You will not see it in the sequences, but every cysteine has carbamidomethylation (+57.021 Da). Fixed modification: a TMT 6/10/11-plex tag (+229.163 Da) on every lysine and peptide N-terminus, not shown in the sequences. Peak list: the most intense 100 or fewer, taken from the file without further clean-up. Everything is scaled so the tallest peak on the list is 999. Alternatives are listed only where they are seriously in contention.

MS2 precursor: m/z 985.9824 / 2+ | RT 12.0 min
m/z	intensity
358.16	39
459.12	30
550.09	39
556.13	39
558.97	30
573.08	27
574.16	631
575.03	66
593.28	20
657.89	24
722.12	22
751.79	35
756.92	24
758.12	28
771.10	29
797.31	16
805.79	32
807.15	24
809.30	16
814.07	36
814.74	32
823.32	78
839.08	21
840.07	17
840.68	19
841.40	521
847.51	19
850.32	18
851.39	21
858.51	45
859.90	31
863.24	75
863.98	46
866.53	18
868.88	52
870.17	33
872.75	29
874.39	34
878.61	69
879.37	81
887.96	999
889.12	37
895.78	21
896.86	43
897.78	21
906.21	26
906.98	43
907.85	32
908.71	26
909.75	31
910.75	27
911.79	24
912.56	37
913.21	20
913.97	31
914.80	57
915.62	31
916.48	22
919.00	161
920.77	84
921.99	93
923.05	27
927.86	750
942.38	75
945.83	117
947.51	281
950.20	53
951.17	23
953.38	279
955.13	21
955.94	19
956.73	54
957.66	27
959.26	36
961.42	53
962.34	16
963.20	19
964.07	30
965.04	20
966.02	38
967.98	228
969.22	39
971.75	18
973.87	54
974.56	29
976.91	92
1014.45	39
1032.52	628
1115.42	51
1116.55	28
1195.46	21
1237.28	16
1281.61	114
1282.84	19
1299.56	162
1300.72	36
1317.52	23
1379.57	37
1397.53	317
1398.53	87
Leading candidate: QTDPST(ph)PQQESSK [90%]; QTDPS(ph)TPQQESSK [5%]
Modifications: phosphorylation on T6
Explained intensity: 34%
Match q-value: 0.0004
Fragment ions, taking the likeliest candidate: b(2) (459.12) | b(3)-H2O (556.13) | b(3) (574.16) | b(3) iso1 (575.03) | b(6)-H3PO4 (841.40) | precursor-H2O++ (976.91) | y(7)-H2O (1014.45) | y(7) (1032.52) | y(8)-H3PO4 (1115.42) | y(8)-H3PO4 iso1 (1116.55) | y(8)-H2O (1195.46) | y(10)-H3PO4 (1299.56) | y(10)-H3PO4 iso1 (1300.72) | y(10)-H2O (1379.57) | y(10) (1397.53) | y(10) iso1 (1398.53)

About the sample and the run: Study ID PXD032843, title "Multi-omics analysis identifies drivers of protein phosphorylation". Biological source: Mus musculus. The sample: strain: Collaborative Cross strains (mixed in multiplex); material: liver; treatment: fasted 6 hours; extract: Fe-NTA phosphopeptide enrichment; multiplexed samples: male and female mice of 58 Collaborative Cross strains plus pooled reference. Proteolysis was carried out with trypsin. Frag. method: CID. Fragment tolerance: 0.5 m/z.